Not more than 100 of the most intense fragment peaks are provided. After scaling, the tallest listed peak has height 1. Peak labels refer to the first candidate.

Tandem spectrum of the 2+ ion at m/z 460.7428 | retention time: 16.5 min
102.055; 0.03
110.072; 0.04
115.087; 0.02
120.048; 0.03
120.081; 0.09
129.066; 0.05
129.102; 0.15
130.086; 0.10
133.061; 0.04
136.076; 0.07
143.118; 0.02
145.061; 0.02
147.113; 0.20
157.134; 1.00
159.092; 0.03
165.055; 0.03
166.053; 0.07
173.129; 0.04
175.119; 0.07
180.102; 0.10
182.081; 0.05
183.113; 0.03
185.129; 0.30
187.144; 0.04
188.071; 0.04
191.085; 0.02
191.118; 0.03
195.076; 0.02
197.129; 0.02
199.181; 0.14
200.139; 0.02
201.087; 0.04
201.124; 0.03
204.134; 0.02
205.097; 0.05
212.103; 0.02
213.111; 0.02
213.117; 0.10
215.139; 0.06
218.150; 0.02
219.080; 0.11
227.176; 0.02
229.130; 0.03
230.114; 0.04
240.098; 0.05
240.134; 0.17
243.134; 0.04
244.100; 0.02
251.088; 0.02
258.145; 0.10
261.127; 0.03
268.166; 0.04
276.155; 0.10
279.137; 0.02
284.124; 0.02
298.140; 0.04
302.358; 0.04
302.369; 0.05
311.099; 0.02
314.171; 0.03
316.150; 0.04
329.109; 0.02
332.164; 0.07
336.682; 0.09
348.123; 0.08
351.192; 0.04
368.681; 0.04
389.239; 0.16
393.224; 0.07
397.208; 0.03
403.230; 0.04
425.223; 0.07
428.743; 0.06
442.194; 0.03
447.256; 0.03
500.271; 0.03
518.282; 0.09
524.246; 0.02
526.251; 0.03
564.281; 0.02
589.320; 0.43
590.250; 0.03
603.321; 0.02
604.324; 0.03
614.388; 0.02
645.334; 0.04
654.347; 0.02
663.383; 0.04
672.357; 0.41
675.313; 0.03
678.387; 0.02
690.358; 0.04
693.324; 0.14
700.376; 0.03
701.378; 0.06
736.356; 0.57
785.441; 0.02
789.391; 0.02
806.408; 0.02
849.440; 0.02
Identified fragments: imm(E) at 102.06, y1-H2O+ at 129.10, y1-NH3+ at 130.09, y1+ at 147.11, a2+ at 157.13, b2+ at 185.13, internal-M[Oxidation]A-CO at 191.09, internal-AE at 201.09, internal-EL-CO at 215.14, internal-M[Oxidation]A at 219.08, internal-EL at 243.13, y2-H2O+ at 258.15, internal-LM[Oxidation] at 261.13, b3-CH4SO+ at 268.17, y2+ at 276.16, internal-AEL at 314.17, b3+ at 332.16, y6-CH4SO++ at 336.68, internal-M[Oxidation]AE at 348.12, y6++ at 368.68, y3+ at 389.24, y7-CH4SO++ at 393.22, y7++ at 425.22, precursor-CH4SO++ at 428.74, y4-H2O+ at 500.27, y4+ at 518.28, y5+ at 589.32, b6+ at 645.33, y6-CH4SO+ at 672.36, y6+ at 736.36, y7-CH4SO+ at 785.44, y7+ at 849.44
Likeliest peptide: ALM[Oxidation]AELEK 99%
Formula: C39H69N9O14S | Error: +2.8 ppm | Share of listed intensity explained: 63% | Bond coverage: 7 of 7 | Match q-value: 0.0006 | Residues whose order the peaks leave open: none

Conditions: In terms of species, the sample is from Legionella pneumophila. The proteins had been digested by trypsin. Acquisition: HCD on Q Exactive.